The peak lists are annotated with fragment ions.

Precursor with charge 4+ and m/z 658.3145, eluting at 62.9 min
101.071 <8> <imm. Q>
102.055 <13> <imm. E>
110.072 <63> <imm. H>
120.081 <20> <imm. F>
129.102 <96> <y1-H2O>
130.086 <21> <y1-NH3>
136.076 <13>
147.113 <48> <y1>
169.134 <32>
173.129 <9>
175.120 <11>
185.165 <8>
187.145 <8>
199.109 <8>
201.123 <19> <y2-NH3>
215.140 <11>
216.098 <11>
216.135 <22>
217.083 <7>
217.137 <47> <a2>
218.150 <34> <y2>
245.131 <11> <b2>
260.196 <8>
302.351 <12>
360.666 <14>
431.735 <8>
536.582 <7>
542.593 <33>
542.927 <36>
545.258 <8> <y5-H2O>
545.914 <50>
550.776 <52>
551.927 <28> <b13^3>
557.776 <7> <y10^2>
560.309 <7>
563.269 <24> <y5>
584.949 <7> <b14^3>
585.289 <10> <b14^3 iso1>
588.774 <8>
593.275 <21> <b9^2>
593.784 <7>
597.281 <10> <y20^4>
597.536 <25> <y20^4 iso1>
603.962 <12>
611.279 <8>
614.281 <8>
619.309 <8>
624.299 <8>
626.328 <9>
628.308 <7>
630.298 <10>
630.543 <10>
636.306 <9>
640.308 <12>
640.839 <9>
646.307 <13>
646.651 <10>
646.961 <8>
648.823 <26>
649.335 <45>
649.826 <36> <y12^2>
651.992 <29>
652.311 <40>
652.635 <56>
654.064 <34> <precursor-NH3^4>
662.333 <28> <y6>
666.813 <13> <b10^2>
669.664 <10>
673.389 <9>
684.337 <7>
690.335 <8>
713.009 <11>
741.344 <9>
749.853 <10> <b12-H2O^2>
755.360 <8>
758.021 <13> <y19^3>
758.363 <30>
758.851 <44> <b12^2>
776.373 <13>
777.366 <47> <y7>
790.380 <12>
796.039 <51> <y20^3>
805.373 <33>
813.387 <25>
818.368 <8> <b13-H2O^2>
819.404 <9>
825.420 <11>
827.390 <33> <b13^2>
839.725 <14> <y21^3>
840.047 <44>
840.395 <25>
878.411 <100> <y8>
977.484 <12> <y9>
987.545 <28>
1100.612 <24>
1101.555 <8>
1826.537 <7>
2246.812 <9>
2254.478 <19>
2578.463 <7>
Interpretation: IMNHEERFQFPSHVTDVSEEAK
Conf.: 99%
Could also be: none
Modifications: none
Monoisotopic mass: 2629.2231 Da
Error: +2.2 ppm
Matched intensity: 47%
Protein: Serine/threonine-protein kinase MRCK beta (CDC42BPB, Q9Y5S2)
Residues: 293-314
Measured neutral mass: 2629.229 Da

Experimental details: This sample is of Homo sapiens origin. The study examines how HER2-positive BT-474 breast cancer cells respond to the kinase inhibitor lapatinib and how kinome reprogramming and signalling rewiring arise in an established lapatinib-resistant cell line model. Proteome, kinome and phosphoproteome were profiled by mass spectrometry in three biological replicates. Recorded for this sample: material: cultured breast cancer cells. Proteolysis: trypsin. The peptide ions were fragmented by HCD.